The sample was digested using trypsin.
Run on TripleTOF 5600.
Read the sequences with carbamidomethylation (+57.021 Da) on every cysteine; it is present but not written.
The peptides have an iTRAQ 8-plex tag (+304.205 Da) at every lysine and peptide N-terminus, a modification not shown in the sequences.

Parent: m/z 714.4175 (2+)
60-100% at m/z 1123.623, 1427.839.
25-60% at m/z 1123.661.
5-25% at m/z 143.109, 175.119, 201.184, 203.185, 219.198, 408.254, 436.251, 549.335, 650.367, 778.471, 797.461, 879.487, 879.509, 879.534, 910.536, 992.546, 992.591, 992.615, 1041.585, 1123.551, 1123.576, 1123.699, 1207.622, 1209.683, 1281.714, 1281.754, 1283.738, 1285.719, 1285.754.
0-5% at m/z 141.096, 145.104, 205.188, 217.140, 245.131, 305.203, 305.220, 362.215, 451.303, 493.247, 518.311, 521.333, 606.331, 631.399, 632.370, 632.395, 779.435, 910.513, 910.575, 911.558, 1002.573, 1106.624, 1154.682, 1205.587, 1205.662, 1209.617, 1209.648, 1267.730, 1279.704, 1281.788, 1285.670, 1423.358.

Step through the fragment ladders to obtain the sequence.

The precursor ion (m/z 714.4175, charge 2+) has a neutral mass of 1426.820 Da.

From the C-terminus, the y series, with water plus one proton (19.018) as its origin:
y1 175.119: +156.101 = R
y? 518.311: +343.192 = a gap of unknown composition
y? 631.399: +113.088 = L/I
y? 778.471: +147.072 = F
y? 879.509: +101.038 = T
y? 992.591: +113.082 = L/I
Remaining mass between the last y ion and MH+: 435.24 = M with the terminal +304.21

b fragments, read from the N-terminus, starting with one proton (1.007):
b1 436.251: +435.244 = M with the terminal +304.21
b2 549.335: +113.084 = L/I
b4 797.461: +248.126 = perhaps F + T (order unknown)
b5 910.536: +113.075 = L/I
b6 1041.585: +131.049 = M
b7 1154.682: +113.097 = L/I
Subtract the last b ion from the whole peptide (MH+, less water): 255.14 = a gap of unknown composition

Given the precursor mass, the b ion at 1154.682 and the y ion at 175.119 break bonds that are 99.03 apart: V

Calculated mass 1426.835 Da; matched peptide MLTFLMLVR. The masses do not tell L from I, so that choice is not read from the ladders.

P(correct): 0.99
Peaks accounted for: 175.119 y1+, 518.311 y4+, 631.399 y5+, 778.471 y6+, 879.509 y7+, 992.591 y8+, 436.251 b1+, 549.335 b2+, 797.461 b4+, 910.536 b5+, 1041.585 b6+, 1154.682 b7+, 632.370 b3-H2O+, 779.435 b4-H2O+, 408.254 a1+, 521.333 a2+, 1427.839 precursor+, 493.247 int. TFLM